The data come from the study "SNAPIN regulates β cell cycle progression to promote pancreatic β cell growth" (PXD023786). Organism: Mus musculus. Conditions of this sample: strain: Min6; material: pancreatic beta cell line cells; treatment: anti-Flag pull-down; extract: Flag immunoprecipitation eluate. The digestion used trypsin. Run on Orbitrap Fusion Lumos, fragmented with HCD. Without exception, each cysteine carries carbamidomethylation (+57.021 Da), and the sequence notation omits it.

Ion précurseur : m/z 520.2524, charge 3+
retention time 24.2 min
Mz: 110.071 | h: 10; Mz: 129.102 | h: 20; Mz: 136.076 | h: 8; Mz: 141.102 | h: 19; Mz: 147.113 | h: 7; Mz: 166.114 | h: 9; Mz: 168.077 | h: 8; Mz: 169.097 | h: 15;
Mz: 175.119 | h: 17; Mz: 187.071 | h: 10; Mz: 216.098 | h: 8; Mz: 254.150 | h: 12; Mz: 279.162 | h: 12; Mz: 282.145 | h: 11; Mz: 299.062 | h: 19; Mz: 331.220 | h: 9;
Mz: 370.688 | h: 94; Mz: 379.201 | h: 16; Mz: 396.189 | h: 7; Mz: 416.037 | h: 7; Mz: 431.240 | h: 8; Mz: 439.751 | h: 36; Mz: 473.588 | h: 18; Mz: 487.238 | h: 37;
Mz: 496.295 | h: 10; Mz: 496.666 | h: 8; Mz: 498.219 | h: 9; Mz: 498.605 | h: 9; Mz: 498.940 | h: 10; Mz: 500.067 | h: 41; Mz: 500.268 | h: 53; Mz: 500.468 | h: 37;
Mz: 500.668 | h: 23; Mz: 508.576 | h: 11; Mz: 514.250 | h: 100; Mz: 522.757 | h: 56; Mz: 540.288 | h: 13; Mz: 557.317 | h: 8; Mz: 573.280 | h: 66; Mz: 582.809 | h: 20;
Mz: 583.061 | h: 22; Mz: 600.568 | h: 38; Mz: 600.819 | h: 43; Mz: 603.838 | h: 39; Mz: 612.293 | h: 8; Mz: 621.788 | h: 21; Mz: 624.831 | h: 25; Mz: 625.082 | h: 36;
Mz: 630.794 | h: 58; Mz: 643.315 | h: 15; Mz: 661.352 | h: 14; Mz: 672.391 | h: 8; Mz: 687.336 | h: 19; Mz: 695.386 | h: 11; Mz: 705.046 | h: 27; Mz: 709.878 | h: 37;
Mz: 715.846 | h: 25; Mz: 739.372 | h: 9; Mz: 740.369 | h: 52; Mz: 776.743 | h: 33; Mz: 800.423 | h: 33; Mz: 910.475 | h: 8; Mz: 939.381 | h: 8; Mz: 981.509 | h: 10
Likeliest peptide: QGLDTASEAEPERR
Probability: 99%
PTMs: none
Molecular formula: C62H103N21O26
Calculated mass: 1557.7383 Da
Share of listed intensity explained: 43%
Backbone bonds with an ion: 10 of 13
Species: Mus musculus
Measured neutral mass: 1557.735 Da
Order taken from the database: S7-E8, A9-E10, P11-E12
Peak identities: {"514.25": "precursor-H2O+++", "370.69": "y6-NH3++", "573.28": "y10++", "630.79": "y11++", "522.76": "y9++", "740.37": "y6-NH3", "487.24": "y8++", "715.85": "y13++", "621.79": "y11-H2O++", "687.34": "y12++", "175.12": "y1", "379.20": "y6++", "540.29": "y4-NH3", "279.16": "y4++", "282.15": "b3-NH3", "498.22": "b5-NH3", "166.11": "y2++", "331.22": "y2", "557.32": "y4", "168.08": "b2-H2O", "396.19": "b4-H2O"}